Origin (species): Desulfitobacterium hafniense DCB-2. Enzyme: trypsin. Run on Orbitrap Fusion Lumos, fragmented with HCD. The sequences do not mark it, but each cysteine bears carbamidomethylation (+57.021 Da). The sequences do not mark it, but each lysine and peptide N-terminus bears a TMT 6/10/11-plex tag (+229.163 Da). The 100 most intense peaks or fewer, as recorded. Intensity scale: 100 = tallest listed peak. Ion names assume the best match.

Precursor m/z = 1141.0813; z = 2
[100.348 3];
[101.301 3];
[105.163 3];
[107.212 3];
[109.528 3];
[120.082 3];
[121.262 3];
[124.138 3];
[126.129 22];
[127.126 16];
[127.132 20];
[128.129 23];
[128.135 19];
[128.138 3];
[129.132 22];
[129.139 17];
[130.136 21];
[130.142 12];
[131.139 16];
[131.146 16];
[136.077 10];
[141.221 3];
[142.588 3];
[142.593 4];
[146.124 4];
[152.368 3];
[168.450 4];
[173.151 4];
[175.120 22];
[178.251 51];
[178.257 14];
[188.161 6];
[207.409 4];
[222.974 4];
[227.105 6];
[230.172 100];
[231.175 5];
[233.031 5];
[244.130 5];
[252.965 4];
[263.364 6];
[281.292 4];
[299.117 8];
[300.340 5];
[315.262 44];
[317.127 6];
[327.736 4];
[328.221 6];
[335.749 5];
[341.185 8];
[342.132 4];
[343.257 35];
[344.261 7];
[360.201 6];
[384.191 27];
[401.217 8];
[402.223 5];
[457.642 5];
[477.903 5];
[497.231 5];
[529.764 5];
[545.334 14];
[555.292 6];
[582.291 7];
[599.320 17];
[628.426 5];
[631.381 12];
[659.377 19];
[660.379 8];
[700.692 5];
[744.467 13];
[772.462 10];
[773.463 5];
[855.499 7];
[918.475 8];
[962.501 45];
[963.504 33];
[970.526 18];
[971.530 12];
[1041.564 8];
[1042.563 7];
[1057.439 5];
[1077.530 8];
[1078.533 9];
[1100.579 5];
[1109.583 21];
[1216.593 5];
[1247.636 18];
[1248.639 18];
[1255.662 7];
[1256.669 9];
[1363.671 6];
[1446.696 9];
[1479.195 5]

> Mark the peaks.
{"175.12": "y1+", "401.22": "y3+", "599.32": "y5+", "962.50": "y8+", "1077.53": "y9+", "1247.64": "y11+", "343.26": "b1+", "545.33": "b2+", "659.38": "b3+", "772.46": "b4+", "384.19": "y3-NH3+", "582.29": "y5-NH3+", "855.50": "b5-CH4SO+", "970.53": "b6-CH4SO+", "1041.56": "b7-CH4SO+", "1255.66": "b9-CH4SO+", "315.26": "a1+", "631.38": "a3+", "744.47": "a4+", "136.08": "imm. Y", "230.17": "tag ion", "126.13": "reporter ion", "127.13": "reporter ion", "127.13": "reporter ion", "128.13": "reporter ion", "128.14": "reporter ion", "128.14": "reporter ion", "129.13": "reporter ion", "129.14": "reporter ion", "130.14": "reporter ion", "130.14": "reporter ion", "131.14": "reporter ion", "131.15": "reporter ion", "231.18": "tag ion iso1", "344.26": "b1+ iso1", "660.38": "b3+ iso1", "773.46": "b4+ iso1", "963.50": "y8+ iso1", "971.53": "b6-CH4SO+ iso1", "1042.56": "b7-CH4SO+ iso1", "1078.53": "y9+ iso1", "1248.64": "y11+ iso1", "1256.67": "b9-CH4SO+ iso1"}

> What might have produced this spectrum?
IW(ox)NLM(ox)DAVDSYIPTPER (90%)